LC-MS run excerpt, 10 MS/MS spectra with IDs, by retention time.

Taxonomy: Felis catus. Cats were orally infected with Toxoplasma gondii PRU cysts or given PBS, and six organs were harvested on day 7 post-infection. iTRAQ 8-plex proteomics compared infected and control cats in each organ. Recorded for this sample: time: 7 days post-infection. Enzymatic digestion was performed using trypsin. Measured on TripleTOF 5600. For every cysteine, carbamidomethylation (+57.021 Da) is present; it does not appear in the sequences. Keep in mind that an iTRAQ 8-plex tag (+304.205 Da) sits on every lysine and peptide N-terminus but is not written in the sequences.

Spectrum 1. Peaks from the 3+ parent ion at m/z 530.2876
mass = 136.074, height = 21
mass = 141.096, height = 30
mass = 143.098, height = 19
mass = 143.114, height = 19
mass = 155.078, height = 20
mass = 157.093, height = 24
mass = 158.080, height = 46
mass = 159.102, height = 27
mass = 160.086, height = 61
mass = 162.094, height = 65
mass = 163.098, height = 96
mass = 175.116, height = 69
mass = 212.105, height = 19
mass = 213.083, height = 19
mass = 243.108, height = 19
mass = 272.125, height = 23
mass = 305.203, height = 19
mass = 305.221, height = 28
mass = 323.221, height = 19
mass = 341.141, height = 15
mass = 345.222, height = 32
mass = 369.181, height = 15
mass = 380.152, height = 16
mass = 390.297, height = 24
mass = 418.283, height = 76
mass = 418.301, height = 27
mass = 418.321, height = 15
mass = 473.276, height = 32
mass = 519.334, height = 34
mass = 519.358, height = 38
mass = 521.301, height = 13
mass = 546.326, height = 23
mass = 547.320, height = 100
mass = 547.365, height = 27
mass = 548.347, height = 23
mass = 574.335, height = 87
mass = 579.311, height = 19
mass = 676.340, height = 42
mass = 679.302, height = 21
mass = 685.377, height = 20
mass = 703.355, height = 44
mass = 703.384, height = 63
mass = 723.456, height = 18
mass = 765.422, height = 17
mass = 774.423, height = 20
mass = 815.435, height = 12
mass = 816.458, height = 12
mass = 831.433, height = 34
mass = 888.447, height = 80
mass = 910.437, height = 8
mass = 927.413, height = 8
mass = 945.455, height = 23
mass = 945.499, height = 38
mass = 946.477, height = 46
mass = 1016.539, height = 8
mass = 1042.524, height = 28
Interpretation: LEPGGGAETQAVR (99%)
Mods: only the fixed ones; Formula: C60[13C]7H113N20[15N]O23; Cleavages seen: 10 of 12; From protein: Calponin-homology (CH) domain-containing protein (FLNC, A0ABI7X0H7)
Peak assignments: 574.335 is y5 | 888.447 is y9 | 175.116 is y1 | 703.384 is y6 | 831.433 is y8 | 345.222 is y3 | 473.276 is y4 | 1042.524 is y11 | 418.301 is b1 | 390.297 is a1 | 774.423 is y7 | 243.108 is int(GGGA)

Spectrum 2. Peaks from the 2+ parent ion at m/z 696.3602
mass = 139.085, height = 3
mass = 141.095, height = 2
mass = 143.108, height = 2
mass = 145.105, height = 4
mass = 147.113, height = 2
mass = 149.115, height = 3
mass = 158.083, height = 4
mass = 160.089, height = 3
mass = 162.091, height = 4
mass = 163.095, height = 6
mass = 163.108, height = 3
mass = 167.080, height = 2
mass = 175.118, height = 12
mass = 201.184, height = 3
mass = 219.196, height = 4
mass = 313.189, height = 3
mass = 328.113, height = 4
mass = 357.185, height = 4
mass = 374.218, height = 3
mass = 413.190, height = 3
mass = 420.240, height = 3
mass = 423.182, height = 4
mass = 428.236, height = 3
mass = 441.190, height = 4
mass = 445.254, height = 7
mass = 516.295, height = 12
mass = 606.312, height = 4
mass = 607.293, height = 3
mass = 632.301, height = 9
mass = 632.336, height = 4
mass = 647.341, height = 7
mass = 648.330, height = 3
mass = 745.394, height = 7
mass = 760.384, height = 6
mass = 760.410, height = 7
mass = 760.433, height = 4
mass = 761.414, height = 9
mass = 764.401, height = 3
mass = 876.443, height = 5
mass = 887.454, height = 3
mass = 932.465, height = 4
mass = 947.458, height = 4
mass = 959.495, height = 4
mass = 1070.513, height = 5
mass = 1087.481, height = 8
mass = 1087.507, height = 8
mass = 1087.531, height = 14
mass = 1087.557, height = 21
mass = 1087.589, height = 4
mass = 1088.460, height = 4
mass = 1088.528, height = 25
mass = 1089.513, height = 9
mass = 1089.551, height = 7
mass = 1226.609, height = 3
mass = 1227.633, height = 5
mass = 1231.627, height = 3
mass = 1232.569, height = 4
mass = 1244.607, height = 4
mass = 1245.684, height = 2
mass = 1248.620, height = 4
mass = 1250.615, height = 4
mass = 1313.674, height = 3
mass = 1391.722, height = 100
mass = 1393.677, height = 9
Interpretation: DPDLDSQAAR (90%)
Mods: only the fixed ones; Formula: C50[13C]7H94N17[15N]O22; Cleavages seen: 5 of 9; From protein: SH3 domain-containing protein (EVPL, A0ABI8AH94)
Peak assignments: 175.118 is y1 | 745.394 is b4 | 445.254 is y4 | 760.384 is y7 | 947.458 is b6 | 420.240 is b1

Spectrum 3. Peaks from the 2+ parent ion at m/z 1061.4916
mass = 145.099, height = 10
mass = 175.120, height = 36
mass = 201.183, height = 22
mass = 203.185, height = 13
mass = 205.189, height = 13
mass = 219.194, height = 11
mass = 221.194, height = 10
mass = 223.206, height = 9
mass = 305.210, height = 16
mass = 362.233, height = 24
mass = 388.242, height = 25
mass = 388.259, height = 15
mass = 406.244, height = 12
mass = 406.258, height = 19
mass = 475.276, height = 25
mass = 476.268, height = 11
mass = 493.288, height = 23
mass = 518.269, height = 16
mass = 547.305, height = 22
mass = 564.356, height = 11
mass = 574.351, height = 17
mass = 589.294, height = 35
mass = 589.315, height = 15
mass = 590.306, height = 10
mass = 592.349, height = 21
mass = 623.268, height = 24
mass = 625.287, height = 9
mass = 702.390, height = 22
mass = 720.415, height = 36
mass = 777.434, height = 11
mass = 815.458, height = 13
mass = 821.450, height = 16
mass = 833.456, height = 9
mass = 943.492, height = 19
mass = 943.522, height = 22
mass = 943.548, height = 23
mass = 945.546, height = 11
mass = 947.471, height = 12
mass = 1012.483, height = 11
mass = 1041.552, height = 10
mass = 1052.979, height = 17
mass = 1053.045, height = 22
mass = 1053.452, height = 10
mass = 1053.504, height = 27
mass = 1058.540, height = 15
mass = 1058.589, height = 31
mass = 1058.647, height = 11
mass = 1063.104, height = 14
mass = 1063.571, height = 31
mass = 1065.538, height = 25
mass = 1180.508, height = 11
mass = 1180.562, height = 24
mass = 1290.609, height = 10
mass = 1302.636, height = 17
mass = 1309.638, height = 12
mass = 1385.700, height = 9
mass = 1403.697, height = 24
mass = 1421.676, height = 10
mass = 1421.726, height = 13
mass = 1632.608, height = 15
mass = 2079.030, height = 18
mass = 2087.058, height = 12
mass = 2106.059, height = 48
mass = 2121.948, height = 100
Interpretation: GNAGQTNYGFANSTMER (90%)
Mods: only the fixed ones; Formula: C81[13C]7H136N27[15N]O31S; Cleavages seen: 7 of 16; From protein: Fatty acid synthase (FASN, A0ABI7YDG3)
Peak assignments: 175.120 is y1 | 362.233 is b1 | 547.305 is b3 | 1052.979 is p-NH3++ | 305.210 is tag ion | 947.471 is b7 | 476.268 is b2 | 1385.700 is b11 | 833.456 is b6

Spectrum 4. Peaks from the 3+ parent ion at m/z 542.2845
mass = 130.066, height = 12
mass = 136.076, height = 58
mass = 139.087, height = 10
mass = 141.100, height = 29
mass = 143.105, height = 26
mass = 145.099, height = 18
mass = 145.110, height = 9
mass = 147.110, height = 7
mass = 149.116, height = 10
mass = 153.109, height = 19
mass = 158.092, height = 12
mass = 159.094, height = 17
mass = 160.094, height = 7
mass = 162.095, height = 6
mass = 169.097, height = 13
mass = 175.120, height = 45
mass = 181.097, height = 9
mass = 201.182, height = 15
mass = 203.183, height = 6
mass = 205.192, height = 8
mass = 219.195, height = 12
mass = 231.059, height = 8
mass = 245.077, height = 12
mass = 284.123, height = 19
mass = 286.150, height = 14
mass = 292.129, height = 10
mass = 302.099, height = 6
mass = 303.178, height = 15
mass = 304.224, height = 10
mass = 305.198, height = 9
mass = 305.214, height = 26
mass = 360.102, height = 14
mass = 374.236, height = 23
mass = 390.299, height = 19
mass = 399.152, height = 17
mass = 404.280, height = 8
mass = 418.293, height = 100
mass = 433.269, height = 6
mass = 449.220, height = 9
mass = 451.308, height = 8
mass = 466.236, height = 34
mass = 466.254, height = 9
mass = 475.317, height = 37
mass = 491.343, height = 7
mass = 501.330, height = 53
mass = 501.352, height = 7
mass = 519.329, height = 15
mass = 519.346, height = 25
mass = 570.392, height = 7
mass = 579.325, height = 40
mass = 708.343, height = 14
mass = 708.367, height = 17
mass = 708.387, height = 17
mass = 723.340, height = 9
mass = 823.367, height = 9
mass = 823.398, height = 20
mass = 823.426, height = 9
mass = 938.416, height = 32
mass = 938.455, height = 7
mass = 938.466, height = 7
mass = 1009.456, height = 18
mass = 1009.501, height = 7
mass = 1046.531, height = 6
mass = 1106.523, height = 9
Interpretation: LTPADDELYQR (99%)
Mods: only the fixed ones; Formula: C64[13C]7H113N18[15N]O24; Cleavages seen: 10 of 10; From protein: NADH dehydrogenase [ubiquinone] 1 alpha subcomplex assembly factor 3 (NDUFAF3, A0ABI8ASU1)
Peak assignments: 418.293 is b1 | 136.076 is immonium Y | 501.330 is b2-H2O | 175.120 is y1 | 579.325 is y4 | 466.236 is y3 | 938.416 is y7 | 305.214 is tag ion | 519.346 is b2 | 823.398 is y6 | 284.123 is int(PAD) | 390.299 is a1 | 1009.456 is y8 | 708.367 is y5 | 399.152 is int(PADD) | 303.178 is y2 | 286.150 is y2-NH3 | 360.102 is int(DDE) | 169.097 is int(PA) | 158.092 is y1-NH3 | 245.077 is int(DE) | 292.129 is int(YQ) | 1106.523 is y9 | 449.220 is y3-NH3 | 231.059 is int(DD) | 491.343 is a2 | 302.099 is int(ADD) | 1046.531 is b7

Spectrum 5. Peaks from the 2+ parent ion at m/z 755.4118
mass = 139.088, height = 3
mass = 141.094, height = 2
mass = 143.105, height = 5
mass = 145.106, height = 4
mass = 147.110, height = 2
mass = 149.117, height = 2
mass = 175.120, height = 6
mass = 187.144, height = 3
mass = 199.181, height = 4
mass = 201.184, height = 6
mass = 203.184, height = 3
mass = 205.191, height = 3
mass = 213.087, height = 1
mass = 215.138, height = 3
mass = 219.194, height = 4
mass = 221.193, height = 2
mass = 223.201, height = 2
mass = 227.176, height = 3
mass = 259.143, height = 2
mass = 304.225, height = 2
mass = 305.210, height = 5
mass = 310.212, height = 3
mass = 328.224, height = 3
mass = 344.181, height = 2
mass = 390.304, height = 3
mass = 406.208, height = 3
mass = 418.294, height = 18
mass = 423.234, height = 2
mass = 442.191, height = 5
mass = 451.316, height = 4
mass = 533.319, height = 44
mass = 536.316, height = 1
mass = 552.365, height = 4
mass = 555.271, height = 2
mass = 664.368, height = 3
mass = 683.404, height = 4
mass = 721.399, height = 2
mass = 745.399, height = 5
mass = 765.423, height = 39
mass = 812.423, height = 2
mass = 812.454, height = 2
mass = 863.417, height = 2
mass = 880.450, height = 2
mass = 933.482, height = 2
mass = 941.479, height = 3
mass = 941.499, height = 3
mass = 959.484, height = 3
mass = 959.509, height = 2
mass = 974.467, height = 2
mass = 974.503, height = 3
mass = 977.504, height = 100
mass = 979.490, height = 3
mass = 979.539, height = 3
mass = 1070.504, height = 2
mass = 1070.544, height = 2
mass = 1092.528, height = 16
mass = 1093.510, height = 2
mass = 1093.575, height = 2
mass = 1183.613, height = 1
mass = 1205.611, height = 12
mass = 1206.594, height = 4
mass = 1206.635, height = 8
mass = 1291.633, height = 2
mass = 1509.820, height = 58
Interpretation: IDPDTGAIFTR (99%)
Mods: only the fixed ones; Formula: C60[13C]7H108N17[15N]O21; Cleavages seen: 8 of 10; From protein: Cadherin-1 (CDH1, A0ABI7W4I5)
Peak assignments: 977.504 is y9 | 1509.820 is p | 533.319 is b2 | 765.423 is y7 | 418.294 is b1 | 1092.528 is y10 | 175.120 is y1 | 745.399 is b4 | 305.210 is tag ion | 442.191 is int(PDTGA) | 959.484 is y9-H2O | 406.208 is y3-NH3 | 390.304 is a1 | 974.503 is b7 | 664.368 is y6 | 863.417 is y8-NH3 | 880.450 is y8 | 259.143 is y2-NH3 | 423.234 is y3 | 555.271 is int(PDTGAI) | 213.087 is int(DP) | 536.316 is y4

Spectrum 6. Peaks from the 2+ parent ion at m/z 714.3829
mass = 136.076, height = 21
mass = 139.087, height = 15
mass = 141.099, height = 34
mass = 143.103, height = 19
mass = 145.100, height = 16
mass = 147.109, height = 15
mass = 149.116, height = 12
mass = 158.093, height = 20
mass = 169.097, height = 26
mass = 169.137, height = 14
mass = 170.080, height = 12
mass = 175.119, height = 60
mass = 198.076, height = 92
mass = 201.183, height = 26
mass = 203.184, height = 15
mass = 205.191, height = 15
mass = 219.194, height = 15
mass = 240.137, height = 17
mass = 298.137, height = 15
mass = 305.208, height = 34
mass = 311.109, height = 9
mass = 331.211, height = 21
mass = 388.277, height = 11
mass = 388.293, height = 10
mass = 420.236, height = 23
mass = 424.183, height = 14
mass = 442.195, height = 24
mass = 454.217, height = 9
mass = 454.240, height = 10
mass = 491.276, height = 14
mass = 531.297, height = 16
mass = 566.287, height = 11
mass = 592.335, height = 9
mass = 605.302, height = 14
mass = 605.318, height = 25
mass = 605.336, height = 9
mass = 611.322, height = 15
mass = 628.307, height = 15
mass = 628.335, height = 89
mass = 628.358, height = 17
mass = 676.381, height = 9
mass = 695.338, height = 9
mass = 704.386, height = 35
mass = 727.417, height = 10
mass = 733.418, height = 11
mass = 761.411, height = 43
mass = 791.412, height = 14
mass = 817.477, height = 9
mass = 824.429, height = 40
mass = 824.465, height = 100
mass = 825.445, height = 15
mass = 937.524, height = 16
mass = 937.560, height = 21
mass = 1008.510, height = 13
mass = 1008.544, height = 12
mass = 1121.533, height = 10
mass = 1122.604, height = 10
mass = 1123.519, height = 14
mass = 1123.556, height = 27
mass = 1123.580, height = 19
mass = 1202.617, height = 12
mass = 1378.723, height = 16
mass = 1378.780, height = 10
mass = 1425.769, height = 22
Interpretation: DLSIEEYVR (90%)
Mods: only the fixed ones; Formula: C56[13C]7H102N15[15N]O21; Cleavages seen: 4 of 8; From protein: Probable arginine--tRNA ligase, mitochondrial (RARS2, A0ABI7XDE8)
Peak assignments: 175.119 is y1 | 420.236 is b1 | 136.076 is immonium Y | 158.093 is y1-NH3 | 1008.544 is y8 | 566.287 is y4 | 695.338 is y5

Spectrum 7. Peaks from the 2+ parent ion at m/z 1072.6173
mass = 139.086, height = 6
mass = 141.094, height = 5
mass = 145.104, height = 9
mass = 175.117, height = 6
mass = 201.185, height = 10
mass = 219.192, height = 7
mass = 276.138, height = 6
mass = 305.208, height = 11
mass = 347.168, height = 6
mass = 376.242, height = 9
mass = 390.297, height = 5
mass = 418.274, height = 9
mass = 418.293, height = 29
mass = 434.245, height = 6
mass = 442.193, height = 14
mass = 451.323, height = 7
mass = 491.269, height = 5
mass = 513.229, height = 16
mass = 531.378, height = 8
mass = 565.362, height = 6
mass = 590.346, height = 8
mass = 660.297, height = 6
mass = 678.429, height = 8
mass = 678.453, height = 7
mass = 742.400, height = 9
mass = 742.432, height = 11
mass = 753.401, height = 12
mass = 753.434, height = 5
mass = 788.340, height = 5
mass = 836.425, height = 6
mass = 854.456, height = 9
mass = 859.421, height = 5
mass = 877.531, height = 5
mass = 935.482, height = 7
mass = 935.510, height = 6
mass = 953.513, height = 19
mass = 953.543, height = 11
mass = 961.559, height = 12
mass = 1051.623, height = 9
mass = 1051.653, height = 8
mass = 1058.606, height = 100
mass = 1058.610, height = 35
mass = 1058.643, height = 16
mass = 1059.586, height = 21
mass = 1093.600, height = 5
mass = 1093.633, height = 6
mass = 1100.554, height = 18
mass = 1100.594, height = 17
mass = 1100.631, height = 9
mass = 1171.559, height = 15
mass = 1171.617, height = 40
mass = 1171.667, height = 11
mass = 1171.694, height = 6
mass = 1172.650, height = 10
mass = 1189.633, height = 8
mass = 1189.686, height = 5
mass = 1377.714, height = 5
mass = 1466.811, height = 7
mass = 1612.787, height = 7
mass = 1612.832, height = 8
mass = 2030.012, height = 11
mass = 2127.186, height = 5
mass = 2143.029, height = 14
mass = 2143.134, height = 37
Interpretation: ILFAQSEPLVPSAGALAR (90%)
Mods: only the fixed ones; Formula: C91[13C]7H162N25[15N]O27; Cleavages seen: 7 of 17; From protein: Scaffolding anchor of CK1 domain-containing protein (FAM83H, A0ABI7VWF1)
Peak assignments: 418.293 is b1 | 742.432 is y8 | 1172.650 is b8-H2O | 1051.623 is y11 | 531.378 is b2 | 678.453 is b3 | 1466.811 is y15 | 175.117 is y1 | 1093.633 is b7 | 390.297 is a1 | 877.531 is b5

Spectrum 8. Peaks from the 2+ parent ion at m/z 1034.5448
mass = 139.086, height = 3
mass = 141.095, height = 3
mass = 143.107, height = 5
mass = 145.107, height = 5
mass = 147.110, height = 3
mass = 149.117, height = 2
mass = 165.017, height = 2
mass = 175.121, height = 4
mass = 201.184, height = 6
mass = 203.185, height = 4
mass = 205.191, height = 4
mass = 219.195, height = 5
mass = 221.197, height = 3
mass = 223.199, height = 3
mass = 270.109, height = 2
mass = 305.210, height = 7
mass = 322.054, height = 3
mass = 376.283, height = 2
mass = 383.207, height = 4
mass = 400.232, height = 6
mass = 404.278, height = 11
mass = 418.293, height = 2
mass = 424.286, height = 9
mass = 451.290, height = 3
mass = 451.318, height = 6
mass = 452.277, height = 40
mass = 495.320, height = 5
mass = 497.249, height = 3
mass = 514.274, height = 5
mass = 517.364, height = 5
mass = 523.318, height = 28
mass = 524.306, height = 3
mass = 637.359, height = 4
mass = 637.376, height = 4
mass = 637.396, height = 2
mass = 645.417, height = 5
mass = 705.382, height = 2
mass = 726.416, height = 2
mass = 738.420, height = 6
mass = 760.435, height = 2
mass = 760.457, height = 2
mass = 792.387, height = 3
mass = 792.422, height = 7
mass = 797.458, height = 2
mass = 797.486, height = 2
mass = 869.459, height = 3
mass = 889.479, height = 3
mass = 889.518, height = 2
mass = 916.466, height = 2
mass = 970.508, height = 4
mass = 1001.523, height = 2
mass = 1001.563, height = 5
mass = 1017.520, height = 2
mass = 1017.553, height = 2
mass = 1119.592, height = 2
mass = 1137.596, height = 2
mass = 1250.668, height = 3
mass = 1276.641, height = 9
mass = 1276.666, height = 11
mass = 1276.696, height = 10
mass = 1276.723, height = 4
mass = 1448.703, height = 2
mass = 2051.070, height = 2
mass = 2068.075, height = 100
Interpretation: FAPGDFQGFALVNPQR (99%)
Mods: only the fixed ones; Formula: C89[13C]7H142N25[15N]O25; Cleavages seen: 10 of 15; From protein: Heparan sulfate proteoglycan 2 (HSPG2, A0ABI8AJX6)
Peak assignments: 452.277 is b1 | 523.318 is b2 | 1276.666 is y11 | 424.286 is a1 | 305.210 is tag ion | 792.422 is b5 | 400.232 is y3 | 495.320 is a2 | 514.274 is y4 | 1001.563 is y9 | 383.207 is y3-NH3 | 175.121 is y1 | 497.249 is y4-NH3 | 797.458 is y7 | 1448.703 is y13 | 270.109 is int(PGD) | 726.416 is y6

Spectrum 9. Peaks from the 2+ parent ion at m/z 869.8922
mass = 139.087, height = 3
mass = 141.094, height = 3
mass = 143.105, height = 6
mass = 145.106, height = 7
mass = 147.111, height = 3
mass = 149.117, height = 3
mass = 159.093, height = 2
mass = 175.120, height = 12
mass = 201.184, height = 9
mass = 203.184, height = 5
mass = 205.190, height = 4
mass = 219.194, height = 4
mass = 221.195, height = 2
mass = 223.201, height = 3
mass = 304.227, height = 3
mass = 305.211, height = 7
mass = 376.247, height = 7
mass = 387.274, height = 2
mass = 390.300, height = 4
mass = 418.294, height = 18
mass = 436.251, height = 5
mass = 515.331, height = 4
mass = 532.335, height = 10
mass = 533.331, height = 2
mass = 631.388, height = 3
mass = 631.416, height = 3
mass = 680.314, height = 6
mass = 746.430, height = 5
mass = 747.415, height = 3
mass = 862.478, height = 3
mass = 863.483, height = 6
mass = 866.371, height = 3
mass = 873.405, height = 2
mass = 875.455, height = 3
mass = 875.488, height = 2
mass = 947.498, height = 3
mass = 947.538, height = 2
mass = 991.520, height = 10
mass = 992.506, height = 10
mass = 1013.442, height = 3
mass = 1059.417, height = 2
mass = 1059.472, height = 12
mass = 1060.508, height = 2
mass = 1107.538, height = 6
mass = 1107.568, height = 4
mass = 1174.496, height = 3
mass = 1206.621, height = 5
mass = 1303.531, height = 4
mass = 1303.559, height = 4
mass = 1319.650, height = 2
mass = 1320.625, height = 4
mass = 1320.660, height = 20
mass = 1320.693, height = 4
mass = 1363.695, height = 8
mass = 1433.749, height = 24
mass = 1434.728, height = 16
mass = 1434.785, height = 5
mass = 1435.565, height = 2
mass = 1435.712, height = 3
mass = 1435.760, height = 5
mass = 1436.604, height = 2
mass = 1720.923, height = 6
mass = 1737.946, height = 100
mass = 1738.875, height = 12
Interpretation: MEDGEFWMSFR (90%)
Mods: only the fixed ones; Formula: C71[13C]7H111N18[15N]O22S2; Cleavages seen: 6 of 10; From protein: Calpain-1 catalytic subunit (IARS1, A0ABI7ZY33)
Peak assignments: 175.120 is y1 | 1059.472 is y8 | 305.211 is tag ion | 680.314 is b3 | 436.251 is b1 | 1303.531 is y10 | 1013.442 is b6 | 866.371 is b5 | 1174.496 is y9 | 159.093 is immonium W | 873.405 is y6

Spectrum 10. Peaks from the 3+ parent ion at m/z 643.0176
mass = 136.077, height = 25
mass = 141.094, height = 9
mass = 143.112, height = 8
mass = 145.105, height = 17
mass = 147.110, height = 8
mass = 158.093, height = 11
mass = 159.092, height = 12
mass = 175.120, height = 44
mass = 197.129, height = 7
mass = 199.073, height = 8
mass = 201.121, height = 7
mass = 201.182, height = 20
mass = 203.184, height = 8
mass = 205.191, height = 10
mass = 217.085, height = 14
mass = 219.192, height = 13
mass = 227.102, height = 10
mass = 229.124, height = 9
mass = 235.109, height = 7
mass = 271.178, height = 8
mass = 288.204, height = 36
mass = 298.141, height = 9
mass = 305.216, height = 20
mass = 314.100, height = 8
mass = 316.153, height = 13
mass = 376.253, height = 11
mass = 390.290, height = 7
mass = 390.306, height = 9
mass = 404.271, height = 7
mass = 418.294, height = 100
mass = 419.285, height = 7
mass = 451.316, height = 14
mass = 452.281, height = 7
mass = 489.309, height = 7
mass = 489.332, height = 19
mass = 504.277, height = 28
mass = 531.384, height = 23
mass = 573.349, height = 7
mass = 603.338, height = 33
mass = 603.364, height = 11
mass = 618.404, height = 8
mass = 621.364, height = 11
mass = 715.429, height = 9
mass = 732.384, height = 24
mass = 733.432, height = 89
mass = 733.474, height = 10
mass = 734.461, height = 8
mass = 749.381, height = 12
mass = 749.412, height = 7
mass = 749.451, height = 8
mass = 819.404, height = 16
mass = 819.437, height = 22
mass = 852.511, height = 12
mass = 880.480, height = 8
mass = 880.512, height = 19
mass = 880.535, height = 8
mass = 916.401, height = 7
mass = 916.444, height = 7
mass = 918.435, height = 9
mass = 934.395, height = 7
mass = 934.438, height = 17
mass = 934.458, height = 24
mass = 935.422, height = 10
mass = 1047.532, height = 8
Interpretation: LLSDFLDSEVSELR (90%)
Mods: only the fixed ones; Formula: C78[13C]7H139N20[15N]O29; Cleavages seen: 11 of 13; From protein: Nuclear condensin complex subunit 3 C-terminal domain-containing protein (NCAPG, A0ABI7ZCZ7)
Peak assignments: 418.294 is b1 | 733.432 is b4 | 175.120 is y1 | 288.204 is y2 | 603.338 is y5 | 504.277 is y4 | 732.384 is y6 | 531.384 is b2 | 880.512 is b5 | 934.438 is y8 | 852.511 is a5 | 158.093 is y1-NH3 | 390.306 is a1 | 715.429 is b4-H2O | 271.178 is y2-NH3 | 618.404 is b3 | 1047.532 is y9 | 201.121 is int(LS) | 916.444 is y8-H2O